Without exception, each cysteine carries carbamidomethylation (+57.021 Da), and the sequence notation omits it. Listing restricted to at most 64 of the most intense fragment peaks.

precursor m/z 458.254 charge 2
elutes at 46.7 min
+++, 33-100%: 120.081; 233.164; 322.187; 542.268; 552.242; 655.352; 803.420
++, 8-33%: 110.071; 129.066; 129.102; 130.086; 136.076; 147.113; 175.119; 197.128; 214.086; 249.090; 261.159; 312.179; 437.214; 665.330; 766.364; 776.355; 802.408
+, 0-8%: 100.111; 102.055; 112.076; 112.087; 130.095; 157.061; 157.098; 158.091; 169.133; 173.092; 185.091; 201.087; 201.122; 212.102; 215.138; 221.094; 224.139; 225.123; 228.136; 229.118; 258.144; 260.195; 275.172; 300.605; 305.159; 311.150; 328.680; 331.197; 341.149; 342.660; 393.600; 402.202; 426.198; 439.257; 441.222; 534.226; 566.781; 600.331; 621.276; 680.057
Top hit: LFLTEHR (firm)
PTMs: none
Calculated mass: 914.4974 Da
Matched intensity: 43%
Bonds covered: 5 of 6
Neutral mass: 914.493 Da
Order not shown by the fragments: L1-F2
Fragment assignments: imm. E at 102.06; imm. H at 110.07; imm. R-17 at 112.09; imm. F at 120.08; y1-17 at 158.09; y1 at 175.12; int. LT-18 at 197.13; int. LT at 215.14; a2 at 233.16; b2 at 261.16; y2 at 312.18; y3 at 441.22; y4 at 542.27; y5 at 655.35

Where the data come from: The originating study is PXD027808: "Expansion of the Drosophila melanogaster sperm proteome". The analysed material came from Drosophila melanogaster. Sperm in LDS buffer with reducing agent, 1D SDS-PAGE, in-gel trypsin digestion; nano C18 EASY-spray column, 120 min acetonitrile gradient; Q Exactive, data-dependent Top 20 MS/MS. Experimental condition: strain: w1118; material: sperm from seminal vesicles; time: 7 days old; medium: cornmeal medium. Enzyme used for proteolysis: trypsin. Instrument = Q Exactive.